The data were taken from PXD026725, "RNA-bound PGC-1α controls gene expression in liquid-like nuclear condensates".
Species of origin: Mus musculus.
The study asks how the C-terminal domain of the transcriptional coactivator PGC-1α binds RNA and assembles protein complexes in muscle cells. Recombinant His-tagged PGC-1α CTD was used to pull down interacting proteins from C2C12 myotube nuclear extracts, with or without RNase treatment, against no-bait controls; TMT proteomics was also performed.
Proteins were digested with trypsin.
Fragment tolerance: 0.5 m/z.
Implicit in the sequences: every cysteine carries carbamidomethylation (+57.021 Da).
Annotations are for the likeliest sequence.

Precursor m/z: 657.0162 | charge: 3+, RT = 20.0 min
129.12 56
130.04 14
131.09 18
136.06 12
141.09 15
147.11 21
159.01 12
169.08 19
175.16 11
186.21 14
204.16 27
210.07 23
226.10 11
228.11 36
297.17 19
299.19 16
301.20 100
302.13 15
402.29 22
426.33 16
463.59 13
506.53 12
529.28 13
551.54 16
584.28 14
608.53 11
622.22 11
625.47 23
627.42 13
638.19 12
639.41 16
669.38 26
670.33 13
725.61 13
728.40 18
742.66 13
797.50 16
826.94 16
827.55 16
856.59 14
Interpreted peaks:
mz,ion
147.11,y1 +K
204.16,y2 +G
301.20,y3 +P
402.29,y4 +T
669.38,y7 +PAV
797.50,y9 +GA
463.59,y10++ +K
826.94,y17++
159.01,b2 +GT
129.12,y1-H2O
141.09,b2-H2O
228.11,b3-H2O
299.19,b4-H2O
131.09,a2
670.33,y7 13C
Best hit: GTSAPAKESSQKGAPAVTPGK
Confidence: almost certain, 99%
Alternative assignments: none close
PTMs: none
Chemical formula: C83H141N25O30
Intensity explained: 52%
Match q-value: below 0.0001
Protein's organism: Mus musculus
Neutral mass: 1968.027 Da